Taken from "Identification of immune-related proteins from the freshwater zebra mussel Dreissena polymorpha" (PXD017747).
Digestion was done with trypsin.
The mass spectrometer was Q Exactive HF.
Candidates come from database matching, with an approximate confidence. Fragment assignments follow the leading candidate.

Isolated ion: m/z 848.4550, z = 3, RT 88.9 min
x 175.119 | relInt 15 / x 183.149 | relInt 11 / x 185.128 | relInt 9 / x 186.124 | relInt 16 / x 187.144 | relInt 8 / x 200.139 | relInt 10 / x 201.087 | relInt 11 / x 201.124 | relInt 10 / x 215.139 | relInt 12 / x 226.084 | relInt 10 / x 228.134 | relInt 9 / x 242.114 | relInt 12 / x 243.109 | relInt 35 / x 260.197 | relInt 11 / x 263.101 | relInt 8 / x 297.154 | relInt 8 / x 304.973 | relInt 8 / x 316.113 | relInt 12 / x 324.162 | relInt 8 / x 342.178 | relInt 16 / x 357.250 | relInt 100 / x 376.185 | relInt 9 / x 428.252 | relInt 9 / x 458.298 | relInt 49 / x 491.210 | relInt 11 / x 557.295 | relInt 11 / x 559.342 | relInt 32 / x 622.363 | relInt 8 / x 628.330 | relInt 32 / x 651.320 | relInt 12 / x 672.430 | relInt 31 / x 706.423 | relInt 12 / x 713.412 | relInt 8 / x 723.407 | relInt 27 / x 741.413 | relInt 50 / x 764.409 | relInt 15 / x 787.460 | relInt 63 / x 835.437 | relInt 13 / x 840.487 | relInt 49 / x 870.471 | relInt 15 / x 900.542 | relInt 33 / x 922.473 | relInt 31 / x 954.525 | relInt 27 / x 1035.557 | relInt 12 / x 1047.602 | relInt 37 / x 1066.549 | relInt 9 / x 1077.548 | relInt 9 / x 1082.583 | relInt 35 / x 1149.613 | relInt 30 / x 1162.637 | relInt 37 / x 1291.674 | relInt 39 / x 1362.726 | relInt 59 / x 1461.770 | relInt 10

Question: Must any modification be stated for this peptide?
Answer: No modification to report.

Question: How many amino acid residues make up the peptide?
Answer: Number of residues: 23.

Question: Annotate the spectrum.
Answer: {"y2 +LK": 260.197, "y3 +P": 357.250, "y4 +T": 458.298, "y5 +T": 559.342, "y6 +I": 672.430, "y7 +D": 787.460, "y8 +I": 900.542, "y9 +F": 1047.602, "y10 +D": 1162.637, "y11 +E": 1291.674, "y12 +A": 1362.726, "y13 +V": 1461.770, "b2 +GK": 186.124, "b4 +IE": 428.252, "b5 +E": 557.295, "b6 +A": 628.330, "b7 +L": 741.413, "b8 +V": 840.487, "b9 +N": 954.525, "b10 +Q": 1082.583, "b7-H2O": 723.407, "internal-AL": 185.128, "internal-IT-CO": 187.144, "internal-QV-CO": 200.139, "internal-EA": 201.087, "internal-IT": 215.139, "internal-QV": 228.134, "internal-NQ": 243.109, "internal-DF": 263.101, "internal-AED": 316.113, "internal-VNQ": 342.178, "internal-DFI": 376.185}

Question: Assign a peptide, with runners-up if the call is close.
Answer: GKIEEALVNQVAEDFIDITTPLK, high, 99%